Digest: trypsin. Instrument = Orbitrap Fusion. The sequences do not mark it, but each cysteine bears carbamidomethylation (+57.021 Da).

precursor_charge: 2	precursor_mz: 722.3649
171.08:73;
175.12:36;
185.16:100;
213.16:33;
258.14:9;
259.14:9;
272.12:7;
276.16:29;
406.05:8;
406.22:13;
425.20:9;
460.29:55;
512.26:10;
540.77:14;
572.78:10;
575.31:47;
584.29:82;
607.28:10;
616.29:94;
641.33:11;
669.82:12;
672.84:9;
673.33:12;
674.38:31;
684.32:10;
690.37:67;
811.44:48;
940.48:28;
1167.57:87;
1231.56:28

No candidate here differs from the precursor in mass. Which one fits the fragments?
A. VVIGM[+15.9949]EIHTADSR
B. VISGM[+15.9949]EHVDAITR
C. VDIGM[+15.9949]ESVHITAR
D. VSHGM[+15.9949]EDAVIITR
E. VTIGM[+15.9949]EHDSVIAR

Which one? B, VISGM[+15.9949]EHVDAITR. Matched fragment ions of the b and y series: 2 for A, 12 for B, 3 for C, 3 for D and 2 for E.

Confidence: 99%
Peak identities:
m/z 175.12: y1
m/z 276.16: y2
m/z 460.29: y4
m/z 575.31: y5
m/z 674.38: y6
m/z 811.44: y7
m/z 406.22: y7^2
m/z 940.48: y8
m/z 572.78: y10^2
m/z 1231.56: y11
m/z 616.29: y11^2
m/z 213.16: b2
m/z 259.14: y2-NH3
m/z 540.77: y10-CH4SO^2
m/z 1167.57: y11-CH4SO
m/z 584.29: y11-CH4SO^2
m/z 607.28: y11-H2O^2
m/z 185.16: a2
m/z 690.37: parent-CH4SO^2
m/z 258.14: int ISG